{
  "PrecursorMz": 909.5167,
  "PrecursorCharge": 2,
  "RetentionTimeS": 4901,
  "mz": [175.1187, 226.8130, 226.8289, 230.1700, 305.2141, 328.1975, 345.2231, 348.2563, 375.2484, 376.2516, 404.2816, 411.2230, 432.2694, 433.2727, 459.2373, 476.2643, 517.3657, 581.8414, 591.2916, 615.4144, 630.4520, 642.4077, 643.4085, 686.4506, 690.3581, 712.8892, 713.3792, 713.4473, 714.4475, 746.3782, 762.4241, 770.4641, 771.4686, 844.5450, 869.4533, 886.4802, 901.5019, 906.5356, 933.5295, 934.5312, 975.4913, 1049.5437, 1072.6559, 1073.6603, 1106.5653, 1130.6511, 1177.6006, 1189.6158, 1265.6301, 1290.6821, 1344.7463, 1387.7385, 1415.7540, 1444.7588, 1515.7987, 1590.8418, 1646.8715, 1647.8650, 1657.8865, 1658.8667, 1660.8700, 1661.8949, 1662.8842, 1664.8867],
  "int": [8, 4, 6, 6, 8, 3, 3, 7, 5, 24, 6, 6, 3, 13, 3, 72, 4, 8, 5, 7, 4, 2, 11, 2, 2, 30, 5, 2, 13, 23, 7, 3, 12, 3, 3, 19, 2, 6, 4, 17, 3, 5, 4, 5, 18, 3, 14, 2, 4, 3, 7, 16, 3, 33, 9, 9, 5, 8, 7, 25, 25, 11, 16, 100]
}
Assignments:
746.3782,y7+
175.1187,y1+
305.2141,cleaved tag
404.2816,b1+
1073.6603,b7+ 13C
517.3657,b2+
630.4520,b3+
1072.6559,b7+
844.5450,b5+
Matches: {"[TMTpro]-VLLVDLDPQSSATR": "good, 90%"}
PTMs: a TMTpro tag on the N-terminus
Formula: C73[13C]7H137N19[15N]2O26
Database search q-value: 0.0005
Order not shown by the fragments: V4-D5, L6-D7, P8-T13
Further peaks fit a co-eluting peptide: [TMTpro]-AGPLAGYPVVDMGIR/2 at m/z 910.50, with y3+ 345.2231, b2+ 433.2727, y4+ 476.2643, y5+ 591.2916, b4+ 643.4085, y6+ 690.3581, b5+ 714.4475, b6+ 771.4686, y8+ 886.4802, b7+ 934.5312, y9+ 1049.5437, y10+ 1106.5653, b9+ 1130.6511, y11+ 1177.6006, y12+ 1290.6821, b11+ 1344.7463, y13+ 1387.7385, y14+ 1444.7588

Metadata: The sample originates from Bdellovibrio bacteriovorus HD100. Conditions of this sample: strain: HD100 and K-12 MG1655; material: cell pellet; genotype: wild type; medium: Ca/HEPES buffer. Proteins were subjected to digestion with trypsin. MS/MS acquired on Orbitrap Fusion Lumos.